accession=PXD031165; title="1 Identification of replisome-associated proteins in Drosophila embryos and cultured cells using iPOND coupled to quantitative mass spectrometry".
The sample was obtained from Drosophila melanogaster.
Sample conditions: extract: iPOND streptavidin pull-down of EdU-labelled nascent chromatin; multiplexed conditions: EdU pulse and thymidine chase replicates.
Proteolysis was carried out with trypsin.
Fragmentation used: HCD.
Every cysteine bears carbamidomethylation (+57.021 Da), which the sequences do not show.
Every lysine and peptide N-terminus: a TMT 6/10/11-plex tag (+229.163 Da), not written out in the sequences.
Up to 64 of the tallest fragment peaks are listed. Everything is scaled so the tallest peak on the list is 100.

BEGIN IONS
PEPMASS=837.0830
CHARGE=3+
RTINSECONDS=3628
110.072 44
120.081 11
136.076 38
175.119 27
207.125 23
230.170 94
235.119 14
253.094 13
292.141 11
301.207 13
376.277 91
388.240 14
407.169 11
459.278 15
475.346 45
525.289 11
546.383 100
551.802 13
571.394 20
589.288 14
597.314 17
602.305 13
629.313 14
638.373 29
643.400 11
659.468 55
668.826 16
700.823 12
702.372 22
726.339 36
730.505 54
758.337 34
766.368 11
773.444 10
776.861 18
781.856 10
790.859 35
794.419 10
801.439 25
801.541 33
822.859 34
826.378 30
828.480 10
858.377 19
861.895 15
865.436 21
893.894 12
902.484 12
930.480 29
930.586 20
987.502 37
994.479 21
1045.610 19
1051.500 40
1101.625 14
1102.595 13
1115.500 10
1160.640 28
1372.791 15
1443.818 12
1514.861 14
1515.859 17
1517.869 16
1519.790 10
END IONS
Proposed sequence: M[Oxidation]EM[Oxidation]LYEGPHDDEAAIAVK [99%]
Modified residues: oxidation on M1 and oxidation on M3
Elemental formula: C103[13C]8H175N23[15N]2O36S2
Calculated mass: 2508.2282 Da
Backbone bonds with an ion: 11 of 17
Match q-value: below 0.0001
Species: Drosophila melanogaster
What each peak is: 376.28: y1, 475.35: y2, 546.38: y3, 659.47: y4, 730.51: y5, 801.54: y6, 930.59: y7, 1045.61: y8, 1160.64: y9, 766.37: b4, 1115.50: b7, 589.29: b3-CH4SO, 702.37: b4-CH4SO, 865.44: b5-CH4SO, 994.48: b6-CH4SO, 1051.50: b7-CH4SO, 292.14: int GPH, 407.17: int GPHD, 110.07: immonium H, 136.08: immonium Y, 230.17: whole tag